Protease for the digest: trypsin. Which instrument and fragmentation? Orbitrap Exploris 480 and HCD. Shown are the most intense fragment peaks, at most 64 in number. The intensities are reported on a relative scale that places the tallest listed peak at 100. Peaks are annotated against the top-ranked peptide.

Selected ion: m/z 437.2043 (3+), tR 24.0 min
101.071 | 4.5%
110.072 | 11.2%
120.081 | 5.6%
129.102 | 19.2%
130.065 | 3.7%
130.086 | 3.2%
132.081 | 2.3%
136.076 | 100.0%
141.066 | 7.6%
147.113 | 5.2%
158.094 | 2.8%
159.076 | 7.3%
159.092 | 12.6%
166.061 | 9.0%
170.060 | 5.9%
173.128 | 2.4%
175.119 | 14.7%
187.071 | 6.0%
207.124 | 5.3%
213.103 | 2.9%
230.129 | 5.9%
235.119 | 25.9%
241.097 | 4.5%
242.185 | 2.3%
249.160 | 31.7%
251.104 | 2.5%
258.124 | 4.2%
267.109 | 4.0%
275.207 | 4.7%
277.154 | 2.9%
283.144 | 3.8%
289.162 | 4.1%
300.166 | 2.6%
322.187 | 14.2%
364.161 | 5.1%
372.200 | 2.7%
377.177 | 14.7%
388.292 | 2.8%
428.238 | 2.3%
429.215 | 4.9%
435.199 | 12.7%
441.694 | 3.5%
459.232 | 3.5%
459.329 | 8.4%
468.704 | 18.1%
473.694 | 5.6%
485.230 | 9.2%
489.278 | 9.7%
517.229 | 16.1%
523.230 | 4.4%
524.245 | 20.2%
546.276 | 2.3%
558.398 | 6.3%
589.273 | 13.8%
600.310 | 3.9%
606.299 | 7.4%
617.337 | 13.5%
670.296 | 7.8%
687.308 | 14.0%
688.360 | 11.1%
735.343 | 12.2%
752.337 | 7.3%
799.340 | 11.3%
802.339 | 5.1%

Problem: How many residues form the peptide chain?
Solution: Residues: 11.

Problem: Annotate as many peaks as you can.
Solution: H immonium at 110.072, F immonium at 120.081, Y immonium at 136.076, y1-NH3 at 158.094, y1 at 175.119, a2 at 249.160, b2 at 277.154, internal-PHE at 364.161, y4-CH4SO at 372.200, y5-CH4SO at 459.232, y8++ at 468.704, y9-CH4SO++ at 485.230, y9++ at 517.229, y5 at 523.230, y6-CH4SO at 606.299, y6 at 670.296, y7-CH4SO at 735.343, y7 at 799.340

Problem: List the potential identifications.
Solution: LYPHEFSGGM[Oxidation]R (99%)
Probable co-eluting peptide: RYDPGYVALKK (3+), giving y1 at 147.113, y2 at 275.207, y3 at 388.292, b3 at 435.199, y4 at 459.329, y5 at 558.398, b5 at 589.273, b6 at 752.337